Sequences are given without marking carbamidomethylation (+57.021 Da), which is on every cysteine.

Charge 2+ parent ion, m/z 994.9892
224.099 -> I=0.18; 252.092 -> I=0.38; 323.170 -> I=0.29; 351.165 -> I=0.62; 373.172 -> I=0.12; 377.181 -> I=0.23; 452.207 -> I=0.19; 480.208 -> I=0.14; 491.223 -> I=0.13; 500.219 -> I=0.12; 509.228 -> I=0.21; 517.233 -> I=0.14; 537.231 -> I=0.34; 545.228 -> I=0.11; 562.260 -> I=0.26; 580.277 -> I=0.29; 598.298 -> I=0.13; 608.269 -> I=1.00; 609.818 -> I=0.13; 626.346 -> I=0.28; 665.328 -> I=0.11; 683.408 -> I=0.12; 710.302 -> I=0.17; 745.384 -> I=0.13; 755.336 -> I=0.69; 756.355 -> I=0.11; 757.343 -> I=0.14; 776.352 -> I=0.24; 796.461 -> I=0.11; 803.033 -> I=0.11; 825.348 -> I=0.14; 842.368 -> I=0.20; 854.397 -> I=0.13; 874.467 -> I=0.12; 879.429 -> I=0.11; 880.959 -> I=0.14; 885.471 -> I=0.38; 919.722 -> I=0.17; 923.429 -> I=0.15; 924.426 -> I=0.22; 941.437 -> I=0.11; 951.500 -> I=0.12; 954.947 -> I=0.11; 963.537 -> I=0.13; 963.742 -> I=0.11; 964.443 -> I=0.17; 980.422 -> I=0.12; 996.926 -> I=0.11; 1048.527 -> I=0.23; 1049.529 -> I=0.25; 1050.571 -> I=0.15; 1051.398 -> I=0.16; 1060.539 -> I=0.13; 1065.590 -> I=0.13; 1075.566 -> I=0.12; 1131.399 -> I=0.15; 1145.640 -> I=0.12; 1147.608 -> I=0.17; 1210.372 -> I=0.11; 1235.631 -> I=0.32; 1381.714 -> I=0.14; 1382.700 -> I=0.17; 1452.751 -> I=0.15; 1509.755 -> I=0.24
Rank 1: N(-nh3)GPVEGAFSVYSDFLLYK
Posterior probability: 70%
Not ruled out: none
Neutral mass: 1987.964 Da
Explained peaks:
224.099 -> I=0.18 [a3]; 252.092 -> I=0.38 [?]; 323.170 -> I=0.29 [a4]; 351.165 -> I=0.62 [b4]; 373.172 -> I=0.12 [?]; 377.181 -> I=0.23 [?]; 452.207 -> I=0.19 [?]; 480.208 -> I=0.14 [b5]; 491.223 -> I=0.13 [?]; 500.219 -> I=0.12 [?]; 509.228 -> I=0.21 [?]; 517.233 -> I=0.14 [?]; 537.231 -> I=0.34 [b6]; 545.228 -> I=0.11 [?]; 562.260 -> I=0.26 [?]; 580.277 -> I=0.29 [a7]; 598.298 -> I=0.13 [?]; 608.269 -> I=1.00 [b7]; 609.818 -> I=0.13 [?]; 626.346 -> I=0.28 [?]; 665.328 -> I=0.11 [?]; 683.408 -> I=0.12 [y5]; 710.302 -> I=0.17 [?]; 745.384 -> I=0.13 [?]; 755.336 -> I=0.69 [b8]; 756.355 -> I=0.11 [?]; 757.343 -> I=0.14 [?]; 776.352 -> I=0.24 [?]; 796.461 -> I=0.11 [?]; 803.033 -> I=0.11 [?]; 825.348 -> I=0.14 [b9-17]; 842.368 -> I=0.20 [b9]; 854.397 -> I=0.13 [?]; 874.467 -> I=0.12 [?]; 879.429 -> I=0.11 [?]; 880.959 -> I=0.14 [?]; 885.471 -> I=0.38 [y7]; 919.722 -> I=0.17 [?]; 923.429 -> I=0.15 [b10-18]; 924.426 -> I=0.22 [b10-17]; 941.437 -> I=0.11 [b10]; 951.500 -> I=0.12 [?]; 954.947 -> I=0.11 [?]; 963.537 -> I=0.13 [?]; 963.742 -> I=0.11 [?]; 964.443 -> I=0.17 [?]; 980.422 -> I=0.12 [?]; 996.926 -> I=0.11 [?]; 1048.527 -> I=0.23 [y8]; 1049.529 -> I=0.25 [y8 isotope]; 1050.571 -> I=0.15 [?]; 1051.398 -> I=0.16 [?]; 1060.539 -> I=0.13 [?]; 1065.590 -> I=0.13 [?]; 1075.566 -> I=0.12 [?]; 1131.399 -> I=0.15 [?]; 1145.640 -> I=0.12 [?]; 1147.608 -> I=0.17 [y9]; 1210.372 -> I=0.11 [?]; 1235.631 -> I=0.32 [?]; 1381.714 -> I=0.14 [y11]; 1382.700 -> I=0.17 [?]; 1452.751 -> I=0.15 [y12]; 1509.755 -> I=0.24 [y13]

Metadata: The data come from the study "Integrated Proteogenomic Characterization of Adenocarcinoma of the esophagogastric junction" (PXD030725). Species of origin: Homo sapiens. Conditions of this sample: material: esophagogastric junction tissue. The protease here was trypsin. Run on autoflex.